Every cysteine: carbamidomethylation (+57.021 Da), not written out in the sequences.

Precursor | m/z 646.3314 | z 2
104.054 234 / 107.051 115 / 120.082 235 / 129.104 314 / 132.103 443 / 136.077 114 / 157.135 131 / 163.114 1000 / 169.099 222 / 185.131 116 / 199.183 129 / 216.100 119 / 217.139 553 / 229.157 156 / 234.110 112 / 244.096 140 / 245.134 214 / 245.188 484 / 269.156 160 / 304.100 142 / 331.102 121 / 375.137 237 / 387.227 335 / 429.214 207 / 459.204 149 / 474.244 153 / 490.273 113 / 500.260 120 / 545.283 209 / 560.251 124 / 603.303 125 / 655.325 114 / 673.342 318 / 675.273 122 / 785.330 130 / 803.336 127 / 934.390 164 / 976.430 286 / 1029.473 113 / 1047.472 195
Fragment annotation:
104.054: M immonium
132.103: y1
217.139: a2
244.096: internal DGA
245.134: b2
245.188: y2
304.100: internal MDG
375.137: internal QMD
474.244: b5
545.283: b6
655.325: b7-18
673.342: b7
976.430: b10
1047.472: b11
Proposed peptide: MITGAAQMDGAIL
Estimated confidence: 99%
Competing matches: nothing close
Mods: none; Bond coverage: 7 of 12; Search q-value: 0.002; Stretches of unproven order: M1-I2, T3-A5, M8-G10

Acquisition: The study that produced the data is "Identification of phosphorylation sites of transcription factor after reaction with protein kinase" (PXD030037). Species of origin: Malus domestica. Experimental condition: extract: in-gel chymotrypsin digest. The protease used was chymotrypsin. Instrument | Q Exactive.